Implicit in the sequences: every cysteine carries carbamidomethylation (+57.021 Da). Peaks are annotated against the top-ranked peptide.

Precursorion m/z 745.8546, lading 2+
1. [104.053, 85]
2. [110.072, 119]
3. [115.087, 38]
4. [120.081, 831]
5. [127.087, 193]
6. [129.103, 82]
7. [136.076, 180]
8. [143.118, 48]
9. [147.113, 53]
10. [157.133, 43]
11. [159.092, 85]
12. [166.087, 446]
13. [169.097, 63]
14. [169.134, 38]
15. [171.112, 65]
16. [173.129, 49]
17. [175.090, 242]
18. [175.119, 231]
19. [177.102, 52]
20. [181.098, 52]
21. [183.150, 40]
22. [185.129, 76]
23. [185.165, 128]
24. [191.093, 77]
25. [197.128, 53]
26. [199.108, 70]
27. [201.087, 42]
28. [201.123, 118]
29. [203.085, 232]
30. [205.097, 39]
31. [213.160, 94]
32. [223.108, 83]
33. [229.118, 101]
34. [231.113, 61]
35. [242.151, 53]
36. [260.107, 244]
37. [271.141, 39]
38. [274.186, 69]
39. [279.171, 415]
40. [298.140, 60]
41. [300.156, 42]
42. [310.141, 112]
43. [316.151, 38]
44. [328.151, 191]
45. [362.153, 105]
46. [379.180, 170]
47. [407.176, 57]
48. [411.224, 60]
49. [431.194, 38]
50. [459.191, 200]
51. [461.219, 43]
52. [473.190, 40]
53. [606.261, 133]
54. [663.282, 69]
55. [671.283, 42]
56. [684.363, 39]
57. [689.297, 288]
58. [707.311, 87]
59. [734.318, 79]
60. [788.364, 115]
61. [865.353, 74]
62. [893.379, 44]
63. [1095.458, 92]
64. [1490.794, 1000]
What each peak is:
immonium M	104.053
immonium F	120.081
y1+	166.087
a2+	175.090
b2+	203.085
b3+	260.107
y2+	279.171
int. PTE-H2O	310.141
int. PTE	328.151
a4+	379.180
b4+	407.176
int. PTEM	459.191
int. PTEMF	606.261
int. PTEMFT	707.311
b7+	734.318
b8+	865.353
b10-H2O+	1095.458
Candidates:
#1 AMGFPTEMFTVLF - 0.99
Calculated monoisotopic mass: 1489.6985 Da
Precursor error: -2.6 ppm
Bonds covered: 7 of 12
Protein match: Citrate synthase (gltA2, A0ABY3Z882)
Position in protein: 377-389
Specificity: one end was not made by the enzyme
Order not shown by the fragments: A1-M2, P5-E7, F9-V11

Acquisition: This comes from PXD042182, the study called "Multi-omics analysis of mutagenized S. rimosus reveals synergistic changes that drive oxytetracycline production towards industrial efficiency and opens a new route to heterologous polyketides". This sample is of Streptomyces rimosus subsp. rimosus origin. Proteins were cut into peptides with trypsin. MS used: Q Exactive HF. Note that fragments of known charge are reported as if singly charged.